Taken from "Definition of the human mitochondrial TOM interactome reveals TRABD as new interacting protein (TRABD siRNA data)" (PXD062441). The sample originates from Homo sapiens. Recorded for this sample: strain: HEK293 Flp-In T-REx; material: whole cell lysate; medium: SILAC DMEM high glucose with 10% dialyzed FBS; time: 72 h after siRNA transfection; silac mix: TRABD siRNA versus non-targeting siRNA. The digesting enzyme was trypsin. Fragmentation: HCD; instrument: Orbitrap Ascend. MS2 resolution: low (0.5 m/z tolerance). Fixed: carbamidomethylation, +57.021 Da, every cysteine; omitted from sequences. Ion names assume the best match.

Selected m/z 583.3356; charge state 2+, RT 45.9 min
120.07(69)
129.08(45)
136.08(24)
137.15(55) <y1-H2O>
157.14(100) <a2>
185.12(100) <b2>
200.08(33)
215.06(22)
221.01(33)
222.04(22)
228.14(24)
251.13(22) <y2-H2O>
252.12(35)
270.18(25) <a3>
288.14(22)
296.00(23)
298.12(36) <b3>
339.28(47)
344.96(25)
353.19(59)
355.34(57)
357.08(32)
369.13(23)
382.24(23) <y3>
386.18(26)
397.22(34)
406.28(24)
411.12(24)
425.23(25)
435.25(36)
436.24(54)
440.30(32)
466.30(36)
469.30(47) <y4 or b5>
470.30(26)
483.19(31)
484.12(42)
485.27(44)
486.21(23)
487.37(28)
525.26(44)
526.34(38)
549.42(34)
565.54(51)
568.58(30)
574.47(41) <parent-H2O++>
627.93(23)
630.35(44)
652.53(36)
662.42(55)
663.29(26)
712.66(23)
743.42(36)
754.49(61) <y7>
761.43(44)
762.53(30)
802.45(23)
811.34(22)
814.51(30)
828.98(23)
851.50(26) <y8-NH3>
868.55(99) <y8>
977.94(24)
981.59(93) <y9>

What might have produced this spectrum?
AILNGIDSINK(+8)
Match confidence: confident

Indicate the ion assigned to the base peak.
That peak, m/z 185.12, is b2: the first 2 residues (AI), charge 1+.